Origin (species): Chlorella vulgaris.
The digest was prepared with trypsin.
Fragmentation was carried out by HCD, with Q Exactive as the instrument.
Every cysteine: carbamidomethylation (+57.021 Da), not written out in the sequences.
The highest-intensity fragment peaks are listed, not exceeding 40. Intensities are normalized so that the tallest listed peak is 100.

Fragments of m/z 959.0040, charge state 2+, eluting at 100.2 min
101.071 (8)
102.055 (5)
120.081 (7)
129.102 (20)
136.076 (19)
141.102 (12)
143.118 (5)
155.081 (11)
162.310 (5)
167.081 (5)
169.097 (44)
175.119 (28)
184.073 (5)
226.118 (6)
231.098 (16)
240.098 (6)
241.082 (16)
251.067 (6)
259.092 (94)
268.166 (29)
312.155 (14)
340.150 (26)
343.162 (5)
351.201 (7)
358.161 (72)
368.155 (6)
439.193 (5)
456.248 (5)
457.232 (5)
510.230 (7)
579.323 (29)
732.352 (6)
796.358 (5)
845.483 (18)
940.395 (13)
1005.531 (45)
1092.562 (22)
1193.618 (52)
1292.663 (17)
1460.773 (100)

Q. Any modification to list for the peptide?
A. No modification to report.

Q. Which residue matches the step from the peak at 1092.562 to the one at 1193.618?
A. The spacing of 101.056 matches threonine (T), whose residue mass is 101.048.

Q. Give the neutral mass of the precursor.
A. Subtract 1.00728 from the m/z and multiply the result by 2: 1915.993 Da.

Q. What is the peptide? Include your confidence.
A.
1. EEVVPAVTSPTIDAAYVR - secure, 99%

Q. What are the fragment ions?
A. a1 = 102.055; immonium Y = 136.076; internal PA-CO = 141.102; internal PA = 169.097; y1 = 175.119; a2 = 231.098; b2-H2O = 241.082; b2 = 259.092; internal VPA = 268.166; b3-H2O = 340.150; b3 = 358.161; internal PAVTS = 456.248; b4 = 457.232; y5 = 579.323; y9 = 1005.531; y10 = 1092.562; y11 = 1193.618; y12 = 1292.663; y14 = 1460.773

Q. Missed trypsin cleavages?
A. None were missed.

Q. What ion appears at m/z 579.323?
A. Assignment for m/z 579.323: y5, i.e. the last 5 residues (AAYVR), charge 1+.

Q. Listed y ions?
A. y1, y5, y9, y10, y11, y12 and y14.

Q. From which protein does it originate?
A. CBM20 domain-containing protein (D9Q98_005918, A0A9D4Z0V3), residues 261 to 278.